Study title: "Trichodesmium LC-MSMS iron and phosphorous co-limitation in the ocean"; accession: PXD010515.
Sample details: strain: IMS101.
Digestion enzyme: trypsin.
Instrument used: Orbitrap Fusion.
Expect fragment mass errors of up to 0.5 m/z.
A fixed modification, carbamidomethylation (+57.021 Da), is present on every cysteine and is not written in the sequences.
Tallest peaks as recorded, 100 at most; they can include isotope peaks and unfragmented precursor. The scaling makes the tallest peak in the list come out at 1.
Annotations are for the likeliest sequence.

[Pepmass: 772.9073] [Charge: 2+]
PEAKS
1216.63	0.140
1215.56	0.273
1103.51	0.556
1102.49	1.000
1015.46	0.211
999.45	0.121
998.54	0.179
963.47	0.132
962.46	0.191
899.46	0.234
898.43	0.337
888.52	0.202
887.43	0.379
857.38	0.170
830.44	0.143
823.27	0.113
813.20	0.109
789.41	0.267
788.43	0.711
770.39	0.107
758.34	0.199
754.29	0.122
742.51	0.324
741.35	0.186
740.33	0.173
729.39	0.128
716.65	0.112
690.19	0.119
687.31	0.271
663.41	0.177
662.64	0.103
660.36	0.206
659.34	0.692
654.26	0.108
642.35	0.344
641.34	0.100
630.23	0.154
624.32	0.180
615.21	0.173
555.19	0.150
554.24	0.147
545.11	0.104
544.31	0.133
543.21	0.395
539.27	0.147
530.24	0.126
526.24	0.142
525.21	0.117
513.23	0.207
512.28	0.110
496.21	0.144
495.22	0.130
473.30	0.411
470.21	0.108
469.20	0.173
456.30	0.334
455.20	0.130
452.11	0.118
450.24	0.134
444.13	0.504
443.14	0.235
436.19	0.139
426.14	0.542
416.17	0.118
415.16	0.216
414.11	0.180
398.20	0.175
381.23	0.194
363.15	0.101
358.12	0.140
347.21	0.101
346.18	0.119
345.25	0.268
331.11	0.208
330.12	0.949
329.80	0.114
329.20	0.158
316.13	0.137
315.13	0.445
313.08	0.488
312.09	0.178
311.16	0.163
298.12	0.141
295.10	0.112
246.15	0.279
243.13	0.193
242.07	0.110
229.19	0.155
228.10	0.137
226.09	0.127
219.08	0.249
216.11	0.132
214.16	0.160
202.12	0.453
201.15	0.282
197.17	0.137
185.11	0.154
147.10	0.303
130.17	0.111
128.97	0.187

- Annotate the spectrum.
  147.10: y1, 185.11: b2-NH3, 202.12: b2, 229.19: y2-NH3, 246.15: y2, 312.09: b3-H2O, 313.08: b3-NH3, 330.12: b3, 345.25: y3, 415.16: a4, 426.14: b4-NH3, 443.14: b4, 444.13: y7^2, 456.30: y4-NH3, 473.30: y4, 512.28: b5-H2O, 513.23: b5-NH3, 530.24: b5, 641.34: y5-H2O or b6-NH3, 642.35: y5-NH3, 659.34: y5, 660.36: y5 isotope, 729.39: y12^2 or a7, 740.33: b7-NH3, 770.39: y6-H2O, 788.43: y6, 789.41: y6 isotope, 887.43: y7, 888.52: y7 isotope, 998.54: y8-NH3, 999.45: y8-NH3 isotope, 1015.46: y8, 1102.49: y9, 1103.51: y9 isotope, 1215.56: y10, 1216.63: y10 isotope

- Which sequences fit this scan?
  SNQLSQVEWQVVK, firm

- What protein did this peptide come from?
  1,4-dihydroxy-2-naphthoyl-CoA synthase (menB, Q10XC8), residues 7 to 19.

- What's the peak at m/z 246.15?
  Ion: y2. m/z: 246.15. Corresponds to the last 2 residues (VK), charge 1+.

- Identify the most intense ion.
  What appears at m/z 1102.49 is y9, namely the last 9 residues (SQVEWQVVK), charge 1+.